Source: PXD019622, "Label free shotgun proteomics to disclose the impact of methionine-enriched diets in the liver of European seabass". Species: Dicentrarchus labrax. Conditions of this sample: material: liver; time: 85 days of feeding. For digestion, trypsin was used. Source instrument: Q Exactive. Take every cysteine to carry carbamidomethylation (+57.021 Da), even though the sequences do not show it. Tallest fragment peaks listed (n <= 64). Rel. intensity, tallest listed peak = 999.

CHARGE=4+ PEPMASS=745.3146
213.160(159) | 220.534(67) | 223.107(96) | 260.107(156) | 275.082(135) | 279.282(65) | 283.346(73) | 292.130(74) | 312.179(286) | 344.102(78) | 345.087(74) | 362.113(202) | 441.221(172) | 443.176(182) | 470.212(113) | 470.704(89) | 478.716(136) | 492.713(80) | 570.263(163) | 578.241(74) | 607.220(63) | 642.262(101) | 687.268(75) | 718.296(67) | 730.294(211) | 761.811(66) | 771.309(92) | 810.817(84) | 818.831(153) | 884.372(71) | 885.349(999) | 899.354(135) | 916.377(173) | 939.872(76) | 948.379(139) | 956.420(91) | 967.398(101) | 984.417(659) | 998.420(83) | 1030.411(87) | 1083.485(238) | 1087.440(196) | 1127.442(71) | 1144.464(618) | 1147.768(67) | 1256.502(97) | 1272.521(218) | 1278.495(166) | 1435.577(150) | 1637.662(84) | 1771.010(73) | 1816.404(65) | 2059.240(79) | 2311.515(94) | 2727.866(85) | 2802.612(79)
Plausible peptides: {"FNAHGDENVVVCNSYQGGNWCEEHR": "99%"}
Modified residues: only the fixed ones | Elemental formula: C124H176N40O43S2 | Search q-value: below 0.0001 | Residues whose order the peaks leave open: F1-H4, G5-D6, V11-C12, H24-R25
Ion assignments: [(260.107, "int. VC"), (275.082, "int. CN"), (292.130, "int. YQ"), (312.179, "y2"), (344.102, "int. CNS-H2O"), (362.113, "int. CNS"), (441.221, "y3"), (443.176, "b8(2+)"), (470.212, "b4"), (492.713, "b9(2+)"), (570.263, "y4"), (642.262, "b6"), (718.296, "y11(2+)"), (730.294, "y5"), (761.811, "y12(2+)"), (771.309, "b7"), (818.831, "y13(2+)"), (885.349, "b8"), (899.354, "y6-NH3"), (916.377, "y6"), (939.872, "y15-NH3(2+)"), (948.379, "y15(2+)"), (956.420, "a9"), (967.398, "b9-NH3"), (984.417, "b9"), (1030.411, "y7"), (1083.485, "b10"), (1087.440, "y8"), (1127.442, "y9-NH3"), (1144.464, "y9"), (1272.521, "y10"), (1435.577, "y11")]